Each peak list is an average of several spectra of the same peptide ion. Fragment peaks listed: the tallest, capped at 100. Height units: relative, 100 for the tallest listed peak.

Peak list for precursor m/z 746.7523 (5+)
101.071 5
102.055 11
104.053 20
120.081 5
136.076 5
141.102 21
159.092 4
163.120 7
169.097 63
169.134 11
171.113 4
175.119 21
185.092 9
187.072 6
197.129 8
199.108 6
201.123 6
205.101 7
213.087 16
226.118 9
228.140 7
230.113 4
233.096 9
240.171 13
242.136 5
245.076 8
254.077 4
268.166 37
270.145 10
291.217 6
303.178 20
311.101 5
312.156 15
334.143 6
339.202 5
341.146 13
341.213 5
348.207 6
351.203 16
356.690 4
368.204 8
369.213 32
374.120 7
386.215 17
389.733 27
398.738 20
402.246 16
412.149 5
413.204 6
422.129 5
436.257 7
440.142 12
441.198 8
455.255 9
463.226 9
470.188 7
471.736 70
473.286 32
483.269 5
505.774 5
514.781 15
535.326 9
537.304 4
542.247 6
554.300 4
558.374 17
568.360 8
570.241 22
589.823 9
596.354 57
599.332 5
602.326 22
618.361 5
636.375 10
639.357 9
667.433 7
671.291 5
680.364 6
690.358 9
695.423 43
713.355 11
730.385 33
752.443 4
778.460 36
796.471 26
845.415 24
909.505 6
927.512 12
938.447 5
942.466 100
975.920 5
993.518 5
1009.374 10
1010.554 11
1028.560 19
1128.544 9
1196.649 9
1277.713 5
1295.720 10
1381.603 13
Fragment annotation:
y1 +R	175.12
y2 +Q	303.18
y3 +V	402.25
y4 +A	473.29
y5 +E	602.33
y6 +Q	730.39
y7 +D	845.42
y8 +P	942.47
y8^2	471.74
b3 +(+144.10)-GPS	386.22
b4 +P	483.27
b5 +L	596.35
b6 +V	695.42
b7 +T	796.47
b8 +M	927.51
b9 +T	1028.56
b11 +PA	1196.65
b12 +V	1295.72
y6-NH3	713.36
y6-H2O^2	356.69
y8-NH3^2	463.23
b3-H2O	368.20
b7-H2O	778.46
b8-H2O	909.51
b9-H2O	1010.55
b12-H2O	1277.71
a5	568.36
a6	667.43
internal PA-CO	141.10
internal PA	169.10
internal VP-CO	169.13
internal AV	171.11
internal PS	185.09
internal GE	187.07
internal VP	197.13
internal TP	199.11
internal VT	201.12
internal TM-CO	205.10
internal PD	213.09
internal TM	233.10
internal DE	245.08
internal PAV	268.17
internal TPA	270.15
internal PVD	312.16
internal TMT	334.14
internal AVPA	339.20
internal PDQ	341.15
internal TPAV	369.21
internal DEE	374.12
internal PAVPA	436.26
internal PVDE	441.20
internal EPDQ	470.19
internal PAVPAV	535.33
internal PVDEE	570.24
Q immonium	101.07
E immonium	102.06
M immonium	104.05
Ranking: {"(+144.10)-GPSPLVTMTPAVPAVT(+79.97)PVDEESSDGEPDQEAVQR": "50%", "(+144.10)-GPSPLVTMTPAVPAVTPVDEES(+79.97)SDGEPDQEAVQR": "20%", "(+144.10)-GPSPLVTMTPAVPAVTPVDEESS(+79.97)DGEPDQEAVQR": "20%"}
The peaks do not settle the modification site.
Organism: Mus musculus

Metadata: Sample organism: Mus musculus. Fragmentation was carried out by HCD.